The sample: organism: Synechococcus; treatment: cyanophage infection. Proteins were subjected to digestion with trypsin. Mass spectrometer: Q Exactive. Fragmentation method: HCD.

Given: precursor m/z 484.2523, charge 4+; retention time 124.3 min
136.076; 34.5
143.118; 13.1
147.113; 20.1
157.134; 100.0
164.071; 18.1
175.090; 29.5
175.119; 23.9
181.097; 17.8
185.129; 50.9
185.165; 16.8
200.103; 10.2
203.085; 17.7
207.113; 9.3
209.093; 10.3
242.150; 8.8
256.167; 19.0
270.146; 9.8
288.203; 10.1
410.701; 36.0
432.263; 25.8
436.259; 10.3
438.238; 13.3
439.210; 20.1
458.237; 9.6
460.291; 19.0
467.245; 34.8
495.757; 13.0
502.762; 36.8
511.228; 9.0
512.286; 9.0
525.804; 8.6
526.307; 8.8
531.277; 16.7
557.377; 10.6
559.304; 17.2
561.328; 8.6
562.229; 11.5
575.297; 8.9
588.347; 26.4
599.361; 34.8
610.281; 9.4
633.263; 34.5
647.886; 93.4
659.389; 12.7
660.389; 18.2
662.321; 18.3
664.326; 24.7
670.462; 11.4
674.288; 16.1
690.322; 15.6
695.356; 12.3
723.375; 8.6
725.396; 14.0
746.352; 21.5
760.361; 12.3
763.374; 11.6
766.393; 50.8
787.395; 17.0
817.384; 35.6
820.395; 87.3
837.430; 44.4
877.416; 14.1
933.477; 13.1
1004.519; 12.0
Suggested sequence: (cam)-TKC(cam)DALAIAIGTSHGAYK
How sure: uncertain
Close rivals: TK(cam)C(cam)DALAIAIGTSHGAYK - outside chance
The site of the modification is ambiguous.
Measured neutral mass: 1932.980 Da
Peak assignments, taking the likeliest candidate:
* 136.076 = imm(Y)
* 147.113 = y1
* 242.150 = AIG internal
* 256.167 = ALA internal
* 270.146 = b2-NH3
* 410.701 = y8++
* 438.238 = y4
* 458.237 = y9-H2O++
* 467.245 = y9++
* 502.762 = y10++
* 559.304 = y11++
* 562.229 = b4
* 575.297 = y5
* 633.263 = b5
* 662.321 = y6
* 746.352 = b6
* 763.374 = y7
* 817.384 = b7
* 820.395 = y8
* 933.477 = y9
* 1004.519 = y10